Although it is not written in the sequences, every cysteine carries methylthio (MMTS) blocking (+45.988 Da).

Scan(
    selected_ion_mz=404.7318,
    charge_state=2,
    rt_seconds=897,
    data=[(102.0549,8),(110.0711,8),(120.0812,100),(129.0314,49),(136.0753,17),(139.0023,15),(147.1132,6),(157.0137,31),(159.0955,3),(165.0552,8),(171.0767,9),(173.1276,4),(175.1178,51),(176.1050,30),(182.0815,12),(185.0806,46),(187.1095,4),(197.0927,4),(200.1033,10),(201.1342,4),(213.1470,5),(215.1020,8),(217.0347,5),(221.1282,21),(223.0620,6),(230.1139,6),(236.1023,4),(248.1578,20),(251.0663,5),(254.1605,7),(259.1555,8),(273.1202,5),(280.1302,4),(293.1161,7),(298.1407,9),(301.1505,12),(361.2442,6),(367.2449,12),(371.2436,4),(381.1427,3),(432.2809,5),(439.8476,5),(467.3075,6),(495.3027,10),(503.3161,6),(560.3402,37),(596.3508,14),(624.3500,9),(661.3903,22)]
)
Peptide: FTGAAITK
Confidence: high, 99%
Modified residues: none; Monoisotopic mass: 807.4491 Da; Precursor error: -0.0 ppm; Explained intensity: 37%; Peptide ends: one end was not made by the enzyme; Residues the ladder does not order: none
Assigned peaks:
120.0812	imm F
147.1132	y1
200.1033	internal GAA
221.1282	a2
230.1139	internal TGA
248.1578	y2
301.1505	internal TGAA
361.2442	y3
432.2809	y4
503.3161	y5
560.3402	y6
661.3903	y7

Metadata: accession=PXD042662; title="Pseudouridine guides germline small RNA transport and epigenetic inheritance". Material from Arabidopsis thaliana was analysed. Sample details: extract: anti-GFP immunoprecipitation. The protease used was trypsin. These spectra were measured on Orbitrap Exploris 480.